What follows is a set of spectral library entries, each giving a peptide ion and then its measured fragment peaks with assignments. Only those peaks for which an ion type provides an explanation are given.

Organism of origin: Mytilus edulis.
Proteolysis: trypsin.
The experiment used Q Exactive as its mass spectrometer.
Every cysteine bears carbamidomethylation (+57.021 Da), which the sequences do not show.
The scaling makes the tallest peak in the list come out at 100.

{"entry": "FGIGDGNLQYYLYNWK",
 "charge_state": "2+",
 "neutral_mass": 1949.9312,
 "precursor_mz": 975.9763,
 "ms2": [[136.075, 77, "imm Y"], [159.091, 38, "imm W"], [205.098, 20, "b2"], [333.190, 91, "y2"], [447.234, 32, "y3"], [610.296, 100, "y4"], [723.376, 78, "y5"], [886.438, 84, "y6"], [1049.510, 88, "y7"], [1160.540, 32, "y8-NH3"], [1177.554, 72, "y8"], [1290.649, 28, "y9"], [1291.653, 34, "y9 isotope"], [1461.710, 33, "y11"], [1633.762, 28, "y13"]]}
Assignment confidence: 99%

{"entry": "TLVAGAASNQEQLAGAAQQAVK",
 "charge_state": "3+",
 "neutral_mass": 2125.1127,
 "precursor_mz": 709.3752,
 "ms2": [[147.112, 11, "y1"], [171.111, 8, "int VA"], [187.143, 72, "a2"], [197.128, 8, "b2-H2O"], [200.102, 16, "int AQ"], [202.081, 5, "int SN"], [215.138, 63, "b2"], [240.097, 10, "int QE-H2O"], [243.107, 6, "int NQ"], [246.180, 5, "y2"], [257.123, 6, "int QQ"], [258.107, 7, "int QE"], [271.138, 8, "int AAQ"], [299.170, 8, "int QAV"], [314.206, 24, "b3"], [317.217, 10, "y3"], [328.160, 15, "int AQQ"], [385.242, 12, "b4"], [399.195, 13, "int AAQQ"], [428.248, 5, "y4-NH3"], [445.276, 14, "y4"], [459.180, 5, "int SNQE"], [495.286, 6, "b6-H2O"], [513.303, 10, "b6"], [566.322, 7, "b7-H2O"], [573.333, 11, "y5"], [584.337, 9, "b7"], [644.371, 29, "y6"], [715.408, 16, "y7"], [772.428, 100, "y8"], [843.465, 90, "y9"], [913.474, 11, "b10"], [956.556, 28, "y10"], [1025.487, 5, "b11-NH3"], [1042.505, 9, "b11"], [1067.581, 9, "y11-NH3"], [1084.615, 11, "y11"], [1170.572, 8, "b12"], [1213.643, 11, "y12"]]}
Assignment confidence: 99%